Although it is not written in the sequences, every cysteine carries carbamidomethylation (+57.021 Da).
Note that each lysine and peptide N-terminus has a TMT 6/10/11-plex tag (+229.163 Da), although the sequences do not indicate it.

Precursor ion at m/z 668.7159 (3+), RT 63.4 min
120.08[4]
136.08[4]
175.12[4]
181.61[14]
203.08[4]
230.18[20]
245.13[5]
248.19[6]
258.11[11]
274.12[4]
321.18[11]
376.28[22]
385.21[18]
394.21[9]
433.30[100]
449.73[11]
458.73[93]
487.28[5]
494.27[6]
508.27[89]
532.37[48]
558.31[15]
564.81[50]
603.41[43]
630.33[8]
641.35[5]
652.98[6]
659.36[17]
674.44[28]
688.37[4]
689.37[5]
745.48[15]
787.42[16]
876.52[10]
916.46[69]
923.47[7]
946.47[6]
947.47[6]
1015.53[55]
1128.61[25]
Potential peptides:
1. EQATQEVLMAAAVGK, probability 99%
Modified residues: only the fixed ones | Formula: C81[13C]8H152N20[15N]2O27S | Backbone bonds with an ion: 13 of 14 | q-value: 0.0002 | Source protein: Ribose import ATP-binding protein RbsA 1 (rbsA1, Q8XAW7) | Residues: 480-494 | Protein's organism: Escherichia coli | Precursor neutral mass: 2003.126 Da | Residues whose order the peaks leave open: E1-Q2
Fragment assignments:
- y2, 433.30
- b6, 916.46
- b7, 1015.53
- y3, 532.37
- y4, 603.41
- y5, 674.44
- b8, 1128.61
- y1, 376.28
- b4, 659.36
- b5, 787.42
- b3, 558.31
- y6, 745.48
- y7, 876.52
- b2, 487.28
- b4-H2O, 641.35

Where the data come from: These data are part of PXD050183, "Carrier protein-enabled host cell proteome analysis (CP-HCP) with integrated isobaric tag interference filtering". The sample originates from Escherichia coli. Experimental condition: strain: DH5-alpha; material: cell lysate digest; medium: LB broth. The digesting enzyme was trypsin. How were the spectra acquired? On Orbitrap Fusion, using HCD.